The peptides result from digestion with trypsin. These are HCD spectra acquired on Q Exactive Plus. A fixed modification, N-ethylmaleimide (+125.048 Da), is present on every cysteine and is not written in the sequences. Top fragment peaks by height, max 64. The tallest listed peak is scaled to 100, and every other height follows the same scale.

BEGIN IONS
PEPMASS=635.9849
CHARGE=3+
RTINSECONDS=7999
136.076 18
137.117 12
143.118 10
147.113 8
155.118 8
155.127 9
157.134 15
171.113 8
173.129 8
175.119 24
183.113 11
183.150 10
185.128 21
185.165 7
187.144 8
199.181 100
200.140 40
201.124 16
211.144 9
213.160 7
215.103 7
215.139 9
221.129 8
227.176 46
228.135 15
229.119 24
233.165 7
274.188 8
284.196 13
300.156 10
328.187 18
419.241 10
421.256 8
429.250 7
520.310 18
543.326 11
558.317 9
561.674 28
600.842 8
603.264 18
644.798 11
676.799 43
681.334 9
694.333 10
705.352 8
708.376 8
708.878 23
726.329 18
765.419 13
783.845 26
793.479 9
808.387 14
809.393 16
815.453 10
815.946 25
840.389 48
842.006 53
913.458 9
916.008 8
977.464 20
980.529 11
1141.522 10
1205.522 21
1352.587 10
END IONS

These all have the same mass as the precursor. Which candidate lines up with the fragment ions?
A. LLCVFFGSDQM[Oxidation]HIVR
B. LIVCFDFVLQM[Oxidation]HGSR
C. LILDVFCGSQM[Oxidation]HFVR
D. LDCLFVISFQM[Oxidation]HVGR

Answer: C

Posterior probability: 99%
Labelled peaks: 175.119 (y1); 274.188 (y2); 421.256 (y3); 558.317 (y4); 705.352 (y5); 977.464 (y8); 1205.522 (y9); 603.264 (y9 2+); 1352.587 (y10); 676.799 (y10 2+); 726.329 (y11 2+); 783.845 (y12 2+); 840.389 (y13 2+); 227.176 (b2); 1141.522 (y9-CH4SO); 644.798 (y10-CH4SO 2+); 694.333 (y11-CH4SO 2+); 808.387 (y13-CH4SO 2+); 199.181 (a2); 328.187 (int LDV)